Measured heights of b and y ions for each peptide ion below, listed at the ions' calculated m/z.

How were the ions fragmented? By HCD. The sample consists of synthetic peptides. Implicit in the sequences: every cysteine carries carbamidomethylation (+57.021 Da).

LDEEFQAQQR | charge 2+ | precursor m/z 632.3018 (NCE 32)
175.12|39 y1
229.12|65 b2
303.18|27 y2
358.16|23 b3
431.24|32 y3
487.20|17 b4
502.27|77 y4
575.76|3 y9²⁺
630.33|75 y5
777.40|100 y6
906.44|48 y7
1035.49|39 y8
1150.51|39 y9

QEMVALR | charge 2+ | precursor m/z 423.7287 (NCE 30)
175.12|31 y1
229.66|1 y4²⁺
258.11|8 b2
288.20|18 y2
295.18|2 y5²⁺
359.24|100 y3
389.15|2 b3
458.31|64 y4
589.35|88 y5
718.39|14 y6

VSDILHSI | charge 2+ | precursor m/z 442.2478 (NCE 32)
110.07|66 immonium H
132.10|15 y1
187.11|34 b2
219.13|7 y2
302.13|11 b3
356.19|100 y3
469.28|26 y4
582.36|16 y5
697.39|39 y6
784.42|71 y7

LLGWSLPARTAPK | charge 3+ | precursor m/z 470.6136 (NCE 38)
147.11|5 y1
227.18|9 b2
244.17|16 y2
284.20|2 b3
315.20|2 y3
370.72|20 y7²⁺
416.25|2 y4
427.27|4 y8²⁺
470.78|2 y9²⁺
572.35|2 y5
592.33|4 y11²⁺
643.39|5 y6
740.44|100 y7
853.53|12 y8
940.56|40 y9

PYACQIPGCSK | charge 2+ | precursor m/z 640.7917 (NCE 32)
147.11|2 y1
234.14|4 y2
261.12|23 b2
332.16|13 b3
394.18|5 y3
451.20|6 y4
475.22|1 y8²⁺
492.19|5 b4
548.25|100 y5
592.27|2 y10²⁺
620.25|10 b5
661.33|12 y6
733.33|9 b6
789.39|4 y7
949.42|11 y8
1020.46|23 y9
1183.52|8 y10

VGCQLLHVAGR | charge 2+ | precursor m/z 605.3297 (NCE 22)
175.12|7 y1
232.14|29 y2
303.18|58 y3
317.13|18 b3
402.25|42 y4
445.19|14 b4
527.28|67 y9²⁺
539.30|100 y5
555.80|64 y10²⁺
558.27|36 b5
652.39|81 y6
671.35|35 b6
765.47|29 y7
808.41|35 b7
893.53|31 y8
907.48|43 b8
978.52|24 b9

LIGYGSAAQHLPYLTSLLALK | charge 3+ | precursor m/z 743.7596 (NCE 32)
147.11|17 y1
227.18|67 b2
260.20|22 y2
284.20|28 b3
331.23|21 y3
444.32|14 y4
499.76|3 b10²⁺
557.40|6 y5
559.84|8 y10²⁺
644.43|10 y6
684.92|4 y12²⁺
745.48|12 y7
784.46|4 y14²⁺
819.98|4 y15²⁺
836.94|4 b16²⁺
858.57|8 y8
863.50|7 y16²⁺
892.01|22 y17²⁺
973.54|12 y18²⁺
998.51|6 b10
1002.05|79 y19²⁺
1021.63|6 y9
1058.59|8 y20²⁺
1111.59|3 b11
1118.68|100 y10
1231.77|19 y11
1368.82|15 y12
1496.88|1 y13
1567.92|1 y14
1672.87|1 b16

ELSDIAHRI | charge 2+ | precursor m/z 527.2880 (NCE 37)
132.10|2 y1
243.13|14 b2
248.65|4 y4²⁺
288.20|17 y2
305.20|6 y5²⁺
330.17|1 b3
362.71|4 y6²⁺
406.22|9 y7²⁺
425.26|34 y3
445.19|3 b4
461.74|4 b8²⁺
462.77|2 y8²⁺
496.30|100 y4
609.38|57 y5
724.41|30 y6
811.44|97 y7
924.53|5 y8

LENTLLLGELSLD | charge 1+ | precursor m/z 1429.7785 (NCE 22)
458.22|6 b4
571.31|23 b5
576.29|1 y5
633.31|5 y6
684.39|60 b6
746.39|43 y7
797.48|64 b7
854.50|27 b8
859.48|35 y8
972.56|6 y9
983.54|100 b9
1073.61|2 y10
1096.62|100 b10
1183.66|53 b11
1187.65|2 y11
1296.74|27 b12

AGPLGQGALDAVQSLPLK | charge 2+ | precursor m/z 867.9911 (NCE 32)
129.07|1 b2
147.11|13 y1
226.12|63 b3
260.20|8 y2
339.20|11 b4
357.25|100 y3
396.22|32 b5
470.33|15 y4
524.28|17 b6
557.37|19 y5
581.30|4 b7
652.34|7 b8
685.42|19 y6
698.89|1 y14²⁺
755.44|1 y15²⁺
765.43|4 b9
784.49|13 y7
803.96|28 y16²⁺
832.47|5 y17²⁺
855.53|20 y8
880.45|3 b10
951.49|4 b11
970.56|27 y9
1050.56|4 b12
1083.64|29 y10
1154.68|15 y11
1178.62|1 b13
1211.70|63 y12
1265.65|1 b14
1339.76|12 y13
1378.73|2 b15
1396.78|49 y14
1509.86|6 y15

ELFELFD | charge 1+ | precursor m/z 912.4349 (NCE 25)
243.13|14 b2
281.11|10 y2
390.20|53 b3
394.20|7 y3
519.24|78 b4
523.24|16 y4
632.33|100 b5
670.31|10 y5
779.40|56 b6

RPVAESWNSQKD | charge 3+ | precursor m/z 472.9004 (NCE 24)
134.04|12 y1
212.64|1 b4²⁺
239.12|5 y4²⁺
254.16|13 b2
262.14|24 y2
277.16|8 b5²⁺
296.14|12 y5²⁺
320.67|11 b6²⁺
353.23|24 b3
389.18|14 y6²⁺
390.20|10 y3
413.71|21 b7²⁺
424.27|36 b4
432.70|8 y7²⁺
470.74|15 b8²⁺
477.23|68 y4
514.25|8 b9²⁺
553.31|73 b5
591.27|97 y5
640.34|100 b6
777.35|13 y6
826.42|22 b7
864.38|12 y7
940.46|4 b8
1155.55|2 b10

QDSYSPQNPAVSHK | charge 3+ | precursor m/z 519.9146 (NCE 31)
147.11|12 y1
244.09|9 b2
284.17|11 y2
319.68|38 y6²⁺
331.12|7 b3
371.20|20 y3
376.71|7 y7²⁺
440.74|1 y8²⁺
470.27|20 y4
489.26|54 y9²⁺
494.19|3 b4
532.78|32 y10²⁺
541.31|16 y5
581.22|26 b5
614.31|4 y11²⁺
638.36|100 y6
657.83|1 y12²⁺
678.27|5 b6
752.40|39 y7
806.33|7 b7
880.46|5 y8
920.37|2 b8
977.52|8 y9
1064.55|1 y10

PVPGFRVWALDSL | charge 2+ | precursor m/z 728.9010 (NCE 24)
197.13|100 b2
219.13|14 y2
334.16|7 y3
447.24|4 y4
518.28|7 y5
630.84|57 y11²⁺
1260.67|25 y11